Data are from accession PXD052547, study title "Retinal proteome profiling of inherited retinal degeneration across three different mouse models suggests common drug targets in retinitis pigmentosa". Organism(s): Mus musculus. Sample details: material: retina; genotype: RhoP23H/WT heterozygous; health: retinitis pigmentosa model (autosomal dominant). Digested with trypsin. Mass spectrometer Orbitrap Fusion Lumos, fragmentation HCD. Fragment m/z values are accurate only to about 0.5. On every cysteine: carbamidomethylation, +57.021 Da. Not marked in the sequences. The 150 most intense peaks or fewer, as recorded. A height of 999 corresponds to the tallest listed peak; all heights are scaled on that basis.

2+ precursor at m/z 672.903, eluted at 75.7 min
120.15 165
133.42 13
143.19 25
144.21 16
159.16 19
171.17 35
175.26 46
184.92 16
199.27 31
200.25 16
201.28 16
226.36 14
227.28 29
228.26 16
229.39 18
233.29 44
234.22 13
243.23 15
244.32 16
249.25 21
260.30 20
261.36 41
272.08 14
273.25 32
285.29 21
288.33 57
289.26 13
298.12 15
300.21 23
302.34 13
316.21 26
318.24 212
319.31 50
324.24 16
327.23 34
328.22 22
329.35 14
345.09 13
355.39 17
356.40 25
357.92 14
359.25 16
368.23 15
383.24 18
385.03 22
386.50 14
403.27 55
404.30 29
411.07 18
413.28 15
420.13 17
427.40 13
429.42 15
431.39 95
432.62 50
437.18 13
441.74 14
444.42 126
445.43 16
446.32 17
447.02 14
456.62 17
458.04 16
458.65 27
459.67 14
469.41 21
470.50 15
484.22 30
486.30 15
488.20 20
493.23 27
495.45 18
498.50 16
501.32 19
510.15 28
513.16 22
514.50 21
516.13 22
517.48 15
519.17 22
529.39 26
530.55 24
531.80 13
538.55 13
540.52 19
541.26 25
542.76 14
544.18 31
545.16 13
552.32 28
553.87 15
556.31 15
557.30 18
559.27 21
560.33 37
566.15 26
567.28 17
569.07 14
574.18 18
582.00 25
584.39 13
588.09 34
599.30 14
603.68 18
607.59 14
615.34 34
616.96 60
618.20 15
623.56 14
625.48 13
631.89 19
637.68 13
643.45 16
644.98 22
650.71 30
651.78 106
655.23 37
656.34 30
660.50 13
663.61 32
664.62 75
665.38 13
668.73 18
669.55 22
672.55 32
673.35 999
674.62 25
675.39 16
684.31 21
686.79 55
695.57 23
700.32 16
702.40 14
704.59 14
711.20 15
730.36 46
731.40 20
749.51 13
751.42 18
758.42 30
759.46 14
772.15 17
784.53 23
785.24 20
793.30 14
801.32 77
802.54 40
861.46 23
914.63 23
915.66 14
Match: GLFIIDAK(+43.01)GVLR, probability 90%
Modifications: carbamylation on K8; Molecular formula: C62H105N17O16; Bond coverage: 8 of 11; Precursor neutral mass: 1343.791 Da; Stretches of unproven order: G1-L2, D6-A7, G9-V10
Fragment annotation:
120.15: immonium F
143.19: a2
171.17: b2
175.26: y1
288.33: y2
300.21: b3-H2O
318.24: b3
403.27: a4
413.28: b4-H2O
431.39: b4
444.42: y4
445.43: y4 iso1
615.34: y5
730.36: b7
731.40: b7 iso1
801.32: y7
914.63: y8
915.66: y8 iso1